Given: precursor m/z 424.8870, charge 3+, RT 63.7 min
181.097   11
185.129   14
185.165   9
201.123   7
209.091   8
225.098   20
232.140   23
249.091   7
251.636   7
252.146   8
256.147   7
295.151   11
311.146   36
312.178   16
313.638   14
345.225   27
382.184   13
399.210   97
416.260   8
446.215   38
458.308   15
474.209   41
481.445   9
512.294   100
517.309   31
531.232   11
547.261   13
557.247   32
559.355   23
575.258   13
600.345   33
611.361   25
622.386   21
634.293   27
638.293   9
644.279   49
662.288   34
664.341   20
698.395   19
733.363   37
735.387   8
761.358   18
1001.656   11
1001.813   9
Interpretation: RN(-17.03)GYTSVISHR (leaning, 70%)
Measured neutral mass: 1271.639 Da
Matched peaks:
181.097   11 unassigned
185.129   14 unassigned
185.165   9 unassigned
201.123   7 int. IS
209.091   8 unassigned
225.098   20 int. SH
232.140   23 unassigned
249.091   7 unassigned
251.636   7 unassigned
252.146   8 unassigned
256.147   7 unassigned
295.151   11 y2-NH3
311.146   36 b3
312.178   16 y2
313.638   14 unassigned
345.225   27 unassigned
382.184   13 y3-NH3
399.210   97 y3
416.260   8 unassigned
446.215   38 a4
458.308   15 unassigned
474.209   41 b4
481.445   9 unassigned
512.294   100 y4
517.309   31 unassigned
531.232   11 unassigned
547.261   13 a5
557.247   32 b5-H2O
559.355   23 unassigned
575.258   13 b5
600.345   33 unassigned
611.361   25 y5
622.386   21 unassigned
634.293   27 a6
638.293   9 unassigned
644.279   49 b6-H2O
662.288   34 b6
664.341   20 unassigned
698.395   19 y6
733.363   37 a7
735.387   8 unassigned
761.358   18 b7
1001.656   11 unassigned
1001.813   9 unassigned

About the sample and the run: This one is from Chlorobaculum tepidum TLS. Conditions of this sample: material: whole cell lysate; time: 40 hours post incubation. The digestion used trypsin. How were the ions fragmented? By HCD.